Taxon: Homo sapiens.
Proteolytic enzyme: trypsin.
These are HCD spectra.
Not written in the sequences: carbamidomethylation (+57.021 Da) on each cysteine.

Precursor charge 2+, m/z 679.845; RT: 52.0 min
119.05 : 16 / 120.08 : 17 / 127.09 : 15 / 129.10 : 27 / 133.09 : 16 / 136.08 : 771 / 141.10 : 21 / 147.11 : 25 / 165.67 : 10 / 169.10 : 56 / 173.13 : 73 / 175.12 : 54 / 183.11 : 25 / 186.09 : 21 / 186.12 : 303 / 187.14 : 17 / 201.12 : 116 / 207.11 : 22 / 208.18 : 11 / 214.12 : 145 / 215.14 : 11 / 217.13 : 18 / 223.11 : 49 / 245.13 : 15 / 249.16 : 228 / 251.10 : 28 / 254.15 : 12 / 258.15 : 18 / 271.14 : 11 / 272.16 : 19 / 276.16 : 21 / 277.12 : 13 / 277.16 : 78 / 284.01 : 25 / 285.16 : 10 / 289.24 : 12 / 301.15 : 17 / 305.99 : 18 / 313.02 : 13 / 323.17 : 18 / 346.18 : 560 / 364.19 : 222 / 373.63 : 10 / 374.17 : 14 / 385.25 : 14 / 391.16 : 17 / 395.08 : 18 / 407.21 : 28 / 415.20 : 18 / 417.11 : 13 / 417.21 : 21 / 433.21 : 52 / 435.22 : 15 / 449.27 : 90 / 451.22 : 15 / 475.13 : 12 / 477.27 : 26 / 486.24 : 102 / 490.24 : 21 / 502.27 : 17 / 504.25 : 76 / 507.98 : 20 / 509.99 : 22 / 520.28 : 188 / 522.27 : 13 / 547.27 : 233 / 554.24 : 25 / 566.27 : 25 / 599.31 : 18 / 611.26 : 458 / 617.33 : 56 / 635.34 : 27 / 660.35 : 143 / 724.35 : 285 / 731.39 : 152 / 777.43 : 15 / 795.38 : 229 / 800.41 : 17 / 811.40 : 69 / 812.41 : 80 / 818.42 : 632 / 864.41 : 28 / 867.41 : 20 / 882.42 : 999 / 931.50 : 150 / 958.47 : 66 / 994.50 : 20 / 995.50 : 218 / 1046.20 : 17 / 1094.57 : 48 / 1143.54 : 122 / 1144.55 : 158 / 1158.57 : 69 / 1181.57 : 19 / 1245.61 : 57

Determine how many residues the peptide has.
Length: 12 residues.

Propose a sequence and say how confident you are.
  LSYISALGM(ox)MTR, probability 0.90
  LSYISALGMM(ox)TR, probability 0.05
These differ only in where the modification sits.

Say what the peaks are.
882.42 y8; 136.08 imm. Y; 818.42 y8-CH4SO; 346.18 b3-H2O; 611.26 y5; 724.35 y6; 547.27 y5-CH4SO; 795.38 y7; 249.16 internal YI-CO; 364.19 b3; 995.50 y9; 731.39 y7-CH4SO; 931.50 y9-CH4SO; 660.35 y6-CH4SO; 201.12 b2; 449.27 a4; 277.16 internal YI; 173.13 a2; 1158.57 y10; 1245.61 y11; 617.33 b6-H2O; 175.12 y1; 223.11 internal SY-CO; 1094.57 y10-CH4SO; 251.10 internal SY; 864.41 y8-H2O; 407.21 y3; 635.34 b6; 477.27 b4; 554.24 y4; 183.11 b2-H2O; 490.24 y4-CH4SO; 272.16 internal ISA; 451.22 internal SYIS; 435.22 internal YISA; 385.25 internal ISAL; 254.15 internal ISA-H2O

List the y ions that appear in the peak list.
y1, y3, y4, y5, y6, y7, y8, y9, y10 and y11.

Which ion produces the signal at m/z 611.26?
The peak at m/z 611.26 is the ion y5, which here means the last 5 residues (GMMTR), charge 1+.